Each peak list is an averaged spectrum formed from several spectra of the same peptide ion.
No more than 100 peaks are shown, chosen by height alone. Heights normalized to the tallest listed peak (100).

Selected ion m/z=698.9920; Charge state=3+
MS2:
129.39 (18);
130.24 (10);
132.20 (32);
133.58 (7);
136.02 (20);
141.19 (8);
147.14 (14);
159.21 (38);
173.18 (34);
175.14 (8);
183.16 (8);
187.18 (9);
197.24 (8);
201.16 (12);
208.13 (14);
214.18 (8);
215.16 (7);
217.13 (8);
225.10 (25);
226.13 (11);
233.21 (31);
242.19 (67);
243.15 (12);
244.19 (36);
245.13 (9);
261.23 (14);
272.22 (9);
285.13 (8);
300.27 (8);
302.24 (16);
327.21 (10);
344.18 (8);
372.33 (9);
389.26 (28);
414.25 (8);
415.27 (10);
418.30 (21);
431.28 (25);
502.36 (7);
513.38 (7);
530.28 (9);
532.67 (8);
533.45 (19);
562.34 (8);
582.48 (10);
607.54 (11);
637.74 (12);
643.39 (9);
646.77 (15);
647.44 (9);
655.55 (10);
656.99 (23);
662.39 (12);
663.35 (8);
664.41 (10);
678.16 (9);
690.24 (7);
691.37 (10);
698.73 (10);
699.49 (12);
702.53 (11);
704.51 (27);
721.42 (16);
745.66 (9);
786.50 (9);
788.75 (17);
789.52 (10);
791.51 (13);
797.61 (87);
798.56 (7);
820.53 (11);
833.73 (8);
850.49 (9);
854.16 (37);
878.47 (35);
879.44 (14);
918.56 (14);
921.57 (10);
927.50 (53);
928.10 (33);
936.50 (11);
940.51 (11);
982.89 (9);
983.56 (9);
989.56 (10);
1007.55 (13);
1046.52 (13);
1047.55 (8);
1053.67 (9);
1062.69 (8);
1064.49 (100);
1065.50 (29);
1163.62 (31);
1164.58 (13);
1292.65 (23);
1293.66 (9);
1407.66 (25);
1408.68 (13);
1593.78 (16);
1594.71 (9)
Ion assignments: 147.14 y1; 418.30 y3; 662.39 y5; 791.51 y6; 878.47 y7; 1007.55 y8; 1064.49 y9; 532.67 y9 2+; 1163.62 y10; 582.48 y10 2+; 1292.65 y11; 646.77 y11 2+; 1407.66 y12; 704.51 y12 2+; 1593.78 y13; 797.61 y13 2+; 854.16 y14 2+; 927.50 y15 2+; 242.19 b2; 389.26 b3; 502.36 b4; 244.19 y2-H2O; 1046.52 y9-H2O; 786.50 b6-NH3; 214.18 a2; 159.21 imm. W; 879.44 y7 13C; 1047.55 y9-H2O 13C; 1065.50 y9 13C; 1164.58 y10 13C; 1293.66 y11 13C; 1408.68 y12 13C; 1594.71 y13 13C
Ranked matches:
#1 LQFIWDEVGESEEDRDK: 0.99
PTMs: none | Monoisotopic mass: 2093.9542 Da | Share of listed intensity explained: 51% | Bond coverage: 13 of 16

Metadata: Taxon: Zea mays. Peptides were fragmented with HCD. Fragments were measured at unit resolution, so match them within 0.5 m/z.